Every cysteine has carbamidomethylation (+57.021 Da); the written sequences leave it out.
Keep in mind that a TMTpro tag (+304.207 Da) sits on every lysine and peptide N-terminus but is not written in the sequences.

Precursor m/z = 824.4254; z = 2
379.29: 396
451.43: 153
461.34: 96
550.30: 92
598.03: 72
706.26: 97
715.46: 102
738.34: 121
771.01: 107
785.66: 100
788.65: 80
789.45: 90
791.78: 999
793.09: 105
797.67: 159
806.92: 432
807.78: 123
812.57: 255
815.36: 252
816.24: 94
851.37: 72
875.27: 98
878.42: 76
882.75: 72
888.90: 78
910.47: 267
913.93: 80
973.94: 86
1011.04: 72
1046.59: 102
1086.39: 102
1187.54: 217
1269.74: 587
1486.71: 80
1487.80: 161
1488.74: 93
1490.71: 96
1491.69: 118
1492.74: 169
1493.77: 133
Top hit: GVTGSGFPFDFGR
Estimated probability: 90%
Lower-ranked matches: none
PTMs: only the fixed ones
Monoisotopic mass: 1646.8377 Da
Intensity explained: 32%
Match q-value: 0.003
Species: Homo sapiens
Measured neutral mass: 1646.836 Da
Matched peaks: 1269.74 -> b10 | 379.29 -> y3 | 910.47 -> b7 | 815.36 -> prec-H2O++ | 1187.54 -> y11 | 738.34 -> y6 | 1086.39 -> y10 | 706.26 -> b5 | 461.34 -> b2

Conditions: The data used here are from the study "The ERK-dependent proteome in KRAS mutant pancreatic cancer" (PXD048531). Species: Homo sapiens. Urea lysis, reduction/alkylation, LysC/trypsin digestion, TMTpro 16-plex labelling, high-pH RP fractionation (24 proteome fractions; Fe-NTA then TiO2 phosphoenrichment), nanoLC C18 120 min on Orbitrap Fusion Lumos, SPS-MS3 for proteome, HCD MS2 for phosphoproteome. The sample: material: cultured cells; health: pancreatic ductal adenocarcinoma (KRAS mutant); extract: total peptides (global proteome); multiplexed conditions: SCH772984 1 uM vs vehicle (DMSO), 1 h and 24 h; fraction: 16. The digesting enzyme was trypsin. Instrument: Orbitrap Fusion Lumos, CID. Fragment masses are of low resolution, good to about 0.5 m/z.